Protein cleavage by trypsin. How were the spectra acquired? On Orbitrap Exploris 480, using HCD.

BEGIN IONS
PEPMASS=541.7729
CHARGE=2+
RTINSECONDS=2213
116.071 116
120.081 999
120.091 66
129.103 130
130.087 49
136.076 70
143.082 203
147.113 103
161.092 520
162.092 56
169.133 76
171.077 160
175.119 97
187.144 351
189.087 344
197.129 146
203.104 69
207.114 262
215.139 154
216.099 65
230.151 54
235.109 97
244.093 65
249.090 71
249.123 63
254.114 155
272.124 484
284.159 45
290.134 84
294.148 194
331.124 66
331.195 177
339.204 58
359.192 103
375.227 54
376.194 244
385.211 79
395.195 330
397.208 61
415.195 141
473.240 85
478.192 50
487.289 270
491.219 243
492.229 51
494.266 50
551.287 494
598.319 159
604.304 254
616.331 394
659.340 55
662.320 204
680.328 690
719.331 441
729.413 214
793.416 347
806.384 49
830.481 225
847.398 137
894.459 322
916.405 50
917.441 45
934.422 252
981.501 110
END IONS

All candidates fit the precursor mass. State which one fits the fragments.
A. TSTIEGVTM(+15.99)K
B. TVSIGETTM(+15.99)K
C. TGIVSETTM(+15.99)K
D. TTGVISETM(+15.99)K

The answer is A. The b and y ion matches total 12 for A, 4 for B, 4 for C and 6 for D.

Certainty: firm
Peak annotations: 680.328 = y6; 161.092 = a2; 551.287 = y5; 272.124 = b3-H2O; 616.331 = y6-CH4SO; 793.416 = y7; 189.087 = b2; 395.195 = y3; 894.459 = y8; 487.289 = y5-CH4SO; 729.413 = y7-CH4SO; 662.320 = y6-H2O; 294.148 = y2; 331.195 = y3-CH4SO; 171.077 = b2-H2O; 129.103 = y1-H2O; 981.501 = y9; 147.113 = y1; 290.134 = b3; 385.211 = b4-H2O; 397.208 = y7++; 230.151 = y2-CH4SO; 494.266 = y4; 130.087 = y1-NH3